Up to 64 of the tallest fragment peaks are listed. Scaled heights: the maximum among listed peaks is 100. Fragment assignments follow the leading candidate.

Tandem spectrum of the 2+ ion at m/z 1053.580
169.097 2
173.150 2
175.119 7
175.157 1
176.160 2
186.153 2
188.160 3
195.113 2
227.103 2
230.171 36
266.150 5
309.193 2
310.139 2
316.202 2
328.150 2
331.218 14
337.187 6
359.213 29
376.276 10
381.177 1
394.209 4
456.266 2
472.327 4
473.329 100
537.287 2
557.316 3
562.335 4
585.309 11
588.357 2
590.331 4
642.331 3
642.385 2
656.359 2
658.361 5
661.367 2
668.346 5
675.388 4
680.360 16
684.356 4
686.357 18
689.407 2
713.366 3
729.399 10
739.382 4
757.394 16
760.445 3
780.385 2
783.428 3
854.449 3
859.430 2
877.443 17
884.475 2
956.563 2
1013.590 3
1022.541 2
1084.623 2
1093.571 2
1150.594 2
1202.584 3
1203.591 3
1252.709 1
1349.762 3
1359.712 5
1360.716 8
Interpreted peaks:
mz,ion
376.276,y(1)
473.329,y(2)
588.357,y(3)
689.407,y(4)
760.445,y(5)
956.563,y(7)
1013.590,y(8)
1084.623,y(9)
1252.709,y(11)
1349.762,y(12)
675.388,y(12) 2+
359.213,b(1)
456.266,b(2)
585.309,b(3)
686.357,b(4)
757.394,b(5)
854.449,b(6)
1022.541,b(8)
1093.571,b(9)
1150.594,b(10)
668.346,b(4)-H2O
739.382,b(5)-H2O
331.218,a(1)
557.316,a(3)
658.361,a(4)
729.399,a(5)
169.097,int AP
195.113,int PP
227.103,int PE
266.150,int APP
310.139,int PET-H2O
328.150,int PET
337.187,int APPA
394.209,int PPAAG
230.171,whole tag
Matches:
1. [+229.1629]-EPETAPPAAGPVATDPK[+229.1629] - 0.99
Chemical formula: C88[13C]8H154N20[15N]2O30
Theoretical neutral mass: 2105.1410 Da
Explained intensity: 74%
Bond coverage: 14 of 16
Residues the ladder does not order: P7-A8, P11-V12

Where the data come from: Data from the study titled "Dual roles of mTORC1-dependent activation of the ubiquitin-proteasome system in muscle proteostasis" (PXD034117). Sampled organism(s): Mus musculus. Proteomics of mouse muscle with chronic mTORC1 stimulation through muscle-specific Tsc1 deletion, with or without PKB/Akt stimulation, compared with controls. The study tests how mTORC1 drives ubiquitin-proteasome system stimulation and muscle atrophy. The sample: material: skeletal muscle. Enzymatic digestion was performed using trypsin. Spectrometer: Q Exactive HF.